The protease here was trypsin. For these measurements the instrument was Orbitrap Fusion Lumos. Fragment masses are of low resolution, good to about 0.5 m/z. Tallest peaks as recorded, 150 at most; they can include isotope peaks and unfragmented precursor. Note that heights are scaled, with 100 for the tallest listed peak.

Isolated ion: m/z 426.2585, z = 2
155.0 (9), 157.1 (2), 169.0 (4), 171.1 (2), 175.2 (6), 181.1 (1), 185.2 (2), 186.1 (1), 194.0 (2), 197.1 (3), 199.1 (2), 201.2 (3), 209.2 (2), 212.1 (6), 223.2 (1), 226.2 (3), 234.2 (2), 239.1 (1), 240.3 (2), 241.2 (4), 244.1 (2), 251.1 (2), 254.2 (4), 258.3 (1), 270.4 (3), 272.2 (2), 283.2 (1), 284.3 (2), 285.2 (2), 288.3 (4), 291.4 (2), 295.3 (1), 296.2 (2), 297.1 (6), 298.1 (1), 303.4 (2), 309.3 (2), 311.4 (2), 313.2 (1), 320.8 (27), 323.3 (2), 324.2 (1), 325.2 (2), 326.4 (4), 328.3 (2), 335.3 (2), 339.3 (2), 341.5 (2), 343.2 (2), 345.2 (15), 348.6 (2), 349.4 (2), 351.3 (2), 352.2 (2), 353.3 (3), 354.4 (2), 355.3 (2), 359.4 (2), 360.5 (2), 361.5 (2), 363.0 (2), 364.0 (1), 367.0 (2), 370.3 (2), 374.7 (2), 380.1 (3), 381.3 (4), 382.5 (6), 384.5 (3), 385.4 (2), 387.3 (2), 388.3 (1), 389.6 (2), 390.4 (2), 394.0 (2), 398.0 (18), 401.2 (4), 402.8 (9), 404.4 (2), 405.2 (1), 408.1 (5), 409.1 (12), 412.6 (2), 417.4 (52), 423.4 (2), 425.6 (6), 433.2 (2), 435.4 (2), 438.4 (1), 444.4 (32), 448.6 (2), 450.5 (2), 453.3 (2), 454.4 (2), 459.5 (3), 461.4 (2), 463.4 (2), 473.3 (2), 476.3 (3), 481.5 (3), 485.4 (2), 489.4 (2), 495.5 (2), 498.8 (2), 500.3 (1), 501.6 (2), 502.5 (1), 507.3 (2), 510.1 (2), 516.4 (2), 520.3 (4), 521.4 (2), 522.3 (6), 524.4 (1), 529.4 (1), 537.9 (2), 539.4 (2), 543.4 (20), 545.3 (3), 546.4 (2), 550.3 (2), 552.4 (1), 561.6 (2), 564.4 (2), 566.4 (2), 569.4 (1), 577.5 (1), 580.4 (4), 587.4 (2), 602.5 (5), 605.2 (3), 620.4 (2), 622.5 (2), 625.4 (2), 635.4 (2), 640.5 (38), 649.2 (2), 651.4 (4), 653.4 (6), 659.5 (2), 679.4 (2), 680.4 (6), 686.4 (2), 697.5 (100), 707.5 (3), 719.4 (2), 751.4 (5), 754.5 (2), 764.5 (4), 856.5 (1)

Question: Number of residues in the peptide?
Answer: Number of residues: 9.

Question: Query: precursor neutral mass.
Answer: 850.502 Da, found by subtracting 1.00728 from the m/z and multiplying the difference by 2.

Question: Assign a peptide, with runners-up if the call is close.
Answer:
1. GPGPVVGLR (confidence 99%)

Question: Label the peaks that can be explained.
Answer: 155.0 [b2+], 175.2 [y1+], 212.1 [b3+], 288.3 [y2+], 320.8 [y6++], 345.2 [y3+], 398.0 [y8++], 417.4 [precursor-H2O++], 444.4 [y4+], 507.3 [b6+], 543.4 [y5+], 564.4 [b7+], 640.5 [y6+], 697.5 [y7+]

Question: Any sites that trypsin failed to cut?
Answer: None present.

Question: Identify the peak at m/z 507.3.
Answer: Ion: b6+. m/z: 507.3. Corresponds to the first 6 residues (GPGPVV), charge 1+.

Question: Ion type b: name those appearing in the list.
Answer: b2, b3, b6 and b7.